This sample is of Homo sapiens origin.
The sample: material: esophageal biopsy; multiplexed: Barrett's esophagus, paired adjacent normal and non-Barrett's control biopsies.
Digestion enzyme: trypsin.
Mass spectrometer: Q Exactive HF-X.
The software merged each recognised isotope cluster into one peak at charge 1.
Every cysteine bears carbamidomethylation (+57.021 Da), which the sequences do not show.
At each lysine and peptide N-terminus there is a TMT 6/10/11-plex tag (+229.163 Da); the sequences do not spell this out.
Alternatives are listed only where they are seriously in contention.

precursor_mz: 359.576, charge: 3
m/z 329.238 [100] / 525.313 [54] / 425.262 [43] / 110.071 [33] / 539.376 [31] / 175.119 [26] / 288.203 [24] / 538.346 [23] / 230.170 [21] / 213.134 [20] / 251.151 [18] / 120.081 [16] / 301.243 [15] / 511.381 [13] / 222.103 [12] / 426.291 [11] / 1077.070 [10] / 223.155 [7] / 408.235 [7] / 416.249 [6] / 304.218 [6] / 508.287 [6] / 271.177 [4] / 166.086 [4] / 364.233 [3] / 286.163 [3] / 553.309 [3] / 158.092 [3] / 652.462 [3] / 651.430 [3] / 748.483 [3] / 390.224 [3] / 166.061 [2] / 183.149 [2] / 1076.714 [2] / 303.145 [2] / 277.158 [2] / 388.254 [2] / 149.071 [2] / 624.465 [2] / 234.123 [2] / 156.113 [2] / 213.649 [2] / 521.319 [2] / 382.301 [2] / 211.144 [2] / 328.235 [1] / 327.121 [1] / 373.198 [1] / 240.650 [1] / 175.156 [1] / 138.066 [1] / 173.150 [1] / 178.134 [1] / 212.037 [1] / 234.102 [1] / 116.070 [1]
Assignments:
ion	m/z
y1 +R	175.12
y2 +L	288.20
y3 +H	425.26
y3^2+	213.13
y4 +L	538.35
y5 +L	651.43
y6 +P	748.48
b1 +V	329.24
b2 +P	426.29
b3 +L	539.38
b4 +L	652.46
y1-NH3	158.09
y2-NH3	271.18
y3-NH3	408.24
y4-NH3	521.32
a1	301.24
a3	511.38
a4	624.47
prec	1076.71
PL-CO internal	183.15
PL internal	211.14
LH-CO internal	223.16
LH internal	251.15
LLH internal	364.23
H immonium	110.07
cleaved tag	230.17
Hits:
1. VPLLHLR (0.99)
Modified residues: only the fixed ones; Theoretical neutral mass: 1075.7069 Da; Matched intensity: 73%; Cleavages seen: 6 of 6; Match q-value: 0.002; From protein: Rho GTPase-activating protein 32 (ARHGAP32, A7KAX9); Protein positions: 1392-1398; Species: Homo sapiens; Observed mass: 1075.706 Da; Residues the ladder does not order: none